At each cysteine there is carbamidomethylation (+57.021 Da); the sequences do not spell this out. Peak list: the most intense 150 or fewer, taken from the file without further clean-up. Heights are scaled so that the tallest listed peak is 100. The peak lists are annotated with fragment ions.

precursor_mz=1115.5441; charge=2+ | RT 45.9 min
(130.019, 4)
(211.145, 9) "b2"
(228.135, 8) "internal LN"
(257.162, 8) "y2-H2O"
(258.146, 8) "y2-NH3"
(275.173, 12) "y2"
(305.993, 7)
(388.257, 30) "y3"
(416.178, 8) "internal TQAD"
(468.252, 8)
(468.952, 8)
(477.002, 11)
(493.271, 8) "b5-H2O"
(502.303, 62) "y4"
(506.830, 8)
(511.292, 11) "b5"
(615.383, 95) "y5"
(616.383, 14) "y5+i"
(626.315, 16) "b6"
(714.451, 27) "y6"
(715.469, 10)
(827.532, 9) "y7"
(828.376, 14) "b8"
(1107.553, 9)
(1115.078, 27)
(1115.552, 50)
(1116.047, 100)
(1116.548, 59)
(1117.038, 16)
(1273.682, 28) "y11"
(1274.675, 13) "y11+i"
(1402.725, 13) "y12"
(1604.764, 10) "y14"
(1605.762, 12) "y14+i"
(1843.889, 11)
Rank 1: PLTQADSDESEDDLVLNLQK
Confidence: 99%
Modifications: none | Elemental formula: C93H152N24O39 | Error: +3.9 ppm | Matched intensity: 56% | Bonds covered: 11 of 19 | From protein: Protein FAM234B (FAM234B, A2RU67) | Location: 24-43 | Organism: Homo sapiens | Precursor neutral mass: 2229.074 Da

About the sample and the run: This one is from Homo sapiens. Fragmentation = HCD.